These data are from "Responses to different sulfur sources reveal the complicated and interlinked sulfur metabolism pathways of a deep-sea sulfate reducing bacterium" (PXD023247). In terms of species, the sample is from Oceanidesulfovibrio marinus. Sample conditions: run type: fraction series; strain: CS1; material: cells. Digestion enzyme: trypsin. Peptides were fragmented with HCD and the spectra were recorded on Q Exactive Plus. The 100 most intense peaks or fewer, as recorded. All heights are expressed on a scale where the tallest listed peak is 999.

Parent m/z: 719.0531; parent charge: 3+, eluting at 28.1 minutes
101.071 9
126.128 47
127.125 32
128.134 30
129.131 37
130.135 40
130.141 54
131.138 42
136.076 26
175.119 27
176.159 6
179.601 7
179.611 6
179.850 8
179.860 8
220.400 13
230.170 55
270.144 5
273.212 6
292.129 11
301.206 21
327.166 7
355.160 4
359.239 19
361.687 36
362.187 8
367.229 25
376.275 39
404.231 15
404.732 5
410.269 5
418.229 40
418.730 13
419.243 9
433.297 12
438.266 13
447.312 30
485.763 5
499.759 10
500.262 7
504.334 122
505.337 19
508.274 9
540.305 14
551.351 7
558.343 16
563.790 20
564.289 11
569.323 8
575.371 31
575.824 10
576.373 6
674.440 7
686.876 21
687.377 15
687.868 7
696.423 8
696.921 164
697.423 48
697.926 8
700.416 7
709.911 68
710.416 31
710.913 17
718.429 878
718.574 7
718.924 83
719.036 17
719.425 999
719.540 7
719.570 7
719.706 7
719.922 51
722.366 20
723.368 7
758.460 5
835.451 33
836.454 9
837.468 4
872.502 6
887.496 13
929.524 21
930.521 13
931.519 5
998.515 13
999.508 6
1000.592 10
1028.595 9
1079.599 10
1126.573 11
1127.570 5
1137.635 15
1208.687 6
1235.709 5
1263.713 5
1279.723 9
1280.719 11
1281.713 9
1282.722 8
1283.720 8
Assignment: unidentified